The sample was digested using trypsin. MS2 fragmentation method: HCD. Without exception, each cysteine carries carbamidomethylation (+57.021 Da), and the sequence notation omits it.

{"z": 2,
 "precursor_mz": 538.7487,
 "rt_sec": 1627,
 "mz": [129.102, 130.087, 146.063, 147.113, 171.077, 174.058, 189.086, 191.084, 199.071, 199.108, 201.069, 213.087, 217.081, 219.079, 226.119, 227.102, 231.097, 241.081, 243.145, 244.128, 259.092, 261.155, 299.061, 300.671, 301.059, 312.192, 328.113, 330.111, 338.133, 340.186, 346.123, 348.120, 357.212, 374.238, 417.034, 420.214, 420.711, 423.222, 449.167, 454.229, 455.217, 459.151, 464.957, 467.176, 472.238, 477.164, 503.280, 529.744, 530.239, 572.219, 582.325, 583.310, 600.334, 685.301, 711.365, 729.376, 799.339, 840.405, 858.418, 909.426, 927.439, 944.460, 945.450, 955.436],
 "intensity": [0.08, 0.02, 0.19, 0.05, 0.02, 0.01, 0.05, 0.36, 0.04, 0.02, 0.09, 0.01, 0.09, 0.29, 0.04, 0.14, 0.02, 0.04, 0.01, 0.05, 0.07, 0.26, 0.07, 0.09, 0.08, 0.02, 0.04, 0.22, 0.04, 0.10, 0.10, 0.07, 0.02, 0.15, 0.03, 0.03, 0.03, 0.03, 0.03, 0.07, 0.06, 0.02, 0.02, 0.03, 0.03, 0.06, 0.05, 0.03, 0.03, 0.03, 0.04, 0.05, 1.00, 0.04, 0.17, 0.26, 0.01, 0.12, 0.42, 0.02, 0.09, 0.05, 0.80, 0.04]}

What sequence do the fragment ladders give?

The precursor at m/z 538.7487 with charge 2+ has a neutral mass of 1075.483 Da.

y series, reading in from the C-terminus, initial value water plus a proton (19.018):
y1 147.113: +128.095 = K
y2 261.155: +114.042 = N
y3 374.238: +113.083 = L/I
y4 503.280: +129.042 = E
y5 600.334: +97.054 = P
y6 729.376: +129.042 = E
y7 858.418: +129.042 = possibly E
y8 945.450: +87.032 = S
From: last y ion; to: whole peptide (MH+); difference: 131.04 = M

b series, read from the N-terminus, beginning at a proton (1.007):
b2 219.079: +218.072 = perhaps A + M(+15.99), or M + S (order unknown)
b3 348.120: +129.041 = possibly E
b4 477.164: +129.044 = E

What the steps support is MS[129.041]EPELNK; they leave the rest open. L is written for L/I.

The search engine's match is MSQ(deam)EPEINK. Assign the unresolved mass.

129.041 Da is Q(deam), whose residues add up to 129.043.
Total: 1075.486 Da calculated, 1075.483 Da from the precursor.

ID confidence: 0.99
Assignments:
- y1-H2O, 129.102
- y1-NH3, 130.087
- y1, 147.113
- internal-SQ(deam)-CO, 189.086
- a2, 191.084
- internal-SQ(deam)-H2O, 199.071
- internal-EP-CO, 199.108
- b2-H2O, 201.069
- internal-SQ(deam), 217.081
- b2, 219.079
- internal-EP, 227.102
- internal-Q(deam)E-CO, 231.097
- internal-Q(deam)E-H2O, 241.081
- y2-H2O, 243.145
- y2-NH3, 244.128
- internal-Q(deam)E, 259.092
- y2, 261.155
- y5²⁺, 300.671
- internal-SQ(deam)E-H2O, 328.113
- b3-H2O, 330.111
- internal-PEI, 340.186
- internal-SQ(deam)E, 346.123
- b3, 348.120
- y3-NH3, 357.212
- y3, 374.238
- y7-H2O²⁺, 420.711
- a4, 449.167
- internal-PEIN, 454.229
- b4-H2O, 459.151
- b4, 477.164
- y4, 503.280
- precursor-H2O²⁺, 529.744
- precursor-NH3²⁺, 530.239
- y5-H2O, 582.325
- y5-NH3, 583.310
- y5, 600.334
- y6-H2O, 711.365
- y6, 729.376
- y7-H2O, 840.405
- y7, 858.418
- y8-H2O, 927.439
- y8, 945.450